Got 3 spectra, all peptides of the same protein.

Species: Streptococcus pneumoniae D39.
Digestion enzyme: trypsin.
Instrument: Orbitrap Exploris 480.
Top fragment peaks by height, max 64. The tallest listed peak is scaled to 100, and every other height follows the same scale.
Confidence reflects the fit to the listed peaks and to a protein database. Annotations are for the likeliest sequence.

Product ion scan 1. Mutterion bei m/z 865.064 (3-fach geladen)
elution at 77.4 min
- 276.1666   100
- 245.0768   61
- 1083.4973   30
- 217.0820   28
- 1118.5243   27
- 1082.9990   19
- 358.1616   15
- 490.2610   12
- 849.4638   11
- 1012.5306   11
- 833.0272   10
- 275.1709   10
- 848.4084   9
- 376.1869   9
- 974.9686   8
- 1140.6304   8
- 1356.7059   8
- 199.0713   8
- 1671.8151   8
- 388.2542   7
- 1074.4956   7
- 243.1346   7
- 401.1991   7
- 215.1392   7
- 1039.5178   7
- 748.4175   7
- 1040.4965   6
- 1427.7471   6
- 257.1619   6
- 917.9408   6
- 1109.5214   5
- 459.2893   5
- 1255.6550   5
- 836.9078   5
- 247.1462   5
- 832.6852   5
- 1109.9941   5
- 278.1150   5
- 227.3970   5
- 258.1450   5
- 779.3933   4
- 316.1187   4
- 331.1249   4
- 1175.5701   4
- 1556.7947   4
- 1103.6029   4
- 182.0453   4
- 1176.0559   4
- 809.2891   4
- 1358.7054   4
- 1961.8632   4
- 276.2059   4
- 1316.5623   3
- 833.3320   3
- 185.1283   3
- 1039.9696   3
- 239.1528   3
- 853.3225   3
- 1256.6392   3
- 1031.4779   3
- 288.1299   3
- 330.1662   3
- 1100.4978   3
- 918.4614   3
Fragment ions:
* 275.1709 = y2
* 388.2542 = y3
* 459.2893 = y4
* 748.4175 = y7
* 849.4638 = y8
* 1012.5306 = y9
* 1140.6304 = y10
* 1255.6550 = y11
* 1356.7059 = y12
* 1427.7471 = y13
* 1556.7947 = y14
* 1671.8151 = y15
* 917.9408 = y16++
* 974.9686 = y17++
* 1082.9990 = y19++
* 1118.5243 = y20++
* 245.0768 = b2
* 358.1616 = b3
* 257.1619 = y2-H2O
* 258.1450 = y2-NH3
* 1074.4956 = y19-NH3++
* 1109.5214 = y20-H2O++
* 1109.9941 = y20-NH3++
* 217.0820 = a2
* 330.1662 = a3
* 185.1283 = internal-IA
* 215.1392 = internal-EI-CO
* 243.1346 = internal-EI
* 278.1150 = internal-NY
* 331.1249 = internal-SEN
* 1083.4973 = y19++ M+1
Best candidate: N[+0.9840]EIASENYDEATDKYTSTTALQK (confidence 0.95)

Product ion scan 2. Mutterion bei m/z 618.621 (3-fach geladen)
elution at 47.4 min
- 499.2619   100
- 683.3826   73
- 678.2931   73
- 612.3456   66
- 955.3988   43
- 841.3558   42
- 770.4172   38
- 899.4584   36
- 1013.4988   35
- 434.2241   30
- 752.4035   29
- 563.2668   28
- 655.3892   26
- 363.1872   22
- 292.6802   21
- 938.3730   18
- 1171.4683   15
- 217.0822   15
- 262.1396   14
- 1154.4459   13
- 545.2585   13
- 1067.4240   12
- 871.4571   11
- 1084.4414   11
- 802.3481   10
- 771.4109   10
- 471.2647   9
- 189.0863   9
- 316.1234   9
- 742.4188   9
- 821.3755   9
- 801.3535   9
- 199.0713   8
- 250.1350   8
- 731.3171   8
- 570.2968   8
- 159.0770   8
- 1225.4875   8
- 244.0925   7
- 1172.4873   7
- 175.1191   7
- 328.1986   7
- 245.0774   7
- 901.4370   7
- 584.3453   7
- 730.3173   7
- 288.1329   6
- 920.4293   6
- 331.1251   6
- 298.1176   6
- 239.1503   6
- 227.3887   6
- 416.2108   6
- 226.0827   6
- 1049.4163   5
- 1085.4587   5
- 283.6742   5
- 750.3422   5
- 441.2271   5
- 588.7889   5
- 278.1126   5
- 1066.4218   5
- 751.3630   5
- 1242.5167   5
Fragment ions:
* 262.1396 = y2
* 363.1872 = y3
* 434.2241 = y4
* 563.2668 = y5
* 678.2931 = y6
* 841.3558 = y7
* 955.3988 = y8
* 1084.4414 = y9
* 1171.4683 = y10
* 1242.5167 = y11
* 499.2619 = b4
* 250.1350 = b4++
* 612.3456 = b5
* 683.3826 = b6
* 770.4172 = b7
* 899.4584 = b8
* 1013.4988 = b9
* 588.7889 = b10++
* 416.2108 = y4-H2O
* 545.2585 = y5-H2O
* 938.3730 = y8-NH3
* 1066.4218 = y9-H2O
* 1067.4240 = y9-NH3
* 1154.4459 = y10-NH3
* 1225.4875 = y11-NH3
* 239.1503 = b2-NH3
* 752.4035 = b7-H2O
* 441.2271 = b8-H2O++
* 471.2647 = a4
* 655.3892 = a6
* 742.4188 = a7
* 871.4571 = a8
* 159.0770 = internal-AS
* 189.0863 = internal-SE-CO
* 199.0713 = internal-SE-H2O
* 217.0822 = internal-SE
* 226.0827 = internal-NE-H2O
* 244.0925 = internal-NE
* 245.0774 = internal-DE
* 278.1126 = internal-NY
* 331.1251 = internal-SEN
Best candidate: VRNEIASENYDEATDK (confidence 0.99)

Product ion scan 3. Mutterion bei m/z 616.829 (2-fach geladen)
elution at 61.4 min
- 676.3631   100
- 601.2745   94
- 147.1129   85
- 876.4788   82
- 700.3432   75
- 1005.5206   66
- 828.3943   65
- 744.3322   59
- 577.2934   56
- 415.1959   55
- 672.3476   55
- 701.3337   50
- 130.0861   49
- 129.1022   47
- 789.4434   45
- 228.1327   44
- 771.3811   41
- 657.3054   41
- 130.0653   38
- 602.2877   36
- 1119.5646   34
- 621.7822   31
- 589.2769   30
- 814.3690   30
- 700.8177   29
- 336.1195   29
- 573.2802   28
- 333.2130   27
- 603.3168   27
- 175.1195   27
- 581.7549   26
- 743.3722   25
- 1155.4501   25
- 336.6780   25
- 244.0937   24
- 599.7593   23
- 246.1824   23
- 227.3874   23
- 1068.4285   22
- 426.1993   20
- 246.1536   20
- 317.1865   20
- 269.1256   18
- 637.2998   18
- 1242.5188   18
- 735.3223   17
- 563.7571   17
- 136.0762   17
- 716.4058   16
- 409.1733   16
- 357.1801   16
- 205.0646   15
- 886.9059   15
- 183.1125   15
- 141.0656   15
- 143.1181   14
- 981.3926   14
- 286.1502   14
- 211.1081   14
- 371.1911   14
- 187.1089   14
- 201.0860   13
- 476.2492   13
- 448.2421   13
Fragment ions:
* 175.1195 = y1
* 246.1536 = y2
* 476.2492 = y4
* 577.2934 = y5
* 676.3631 = y6
* 789.4434 = y7
* 876.4788 = y8
* 1005.5206 = y9
* 1119.5646 = y10
* 228.1327 = b2
* 357.1801 = b3
* 211.1081 = b2-NH3
* 426.1993 = b4-H2O
Best candidate: INESIVTTEAR (confidence 0.99)

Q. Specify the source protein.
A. Large ribosomal subunit protein bL17 (rplQ, Q04ML0).

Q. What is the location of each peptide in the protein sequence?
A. INESIVTTEAR (26-36), VRNEIASENYDEATDK (66-81), NEIASENYDEATDKYTSTTALQK (68-90).

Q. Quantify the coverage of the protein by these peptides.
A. Covered: 36 of 128 residues = 28%.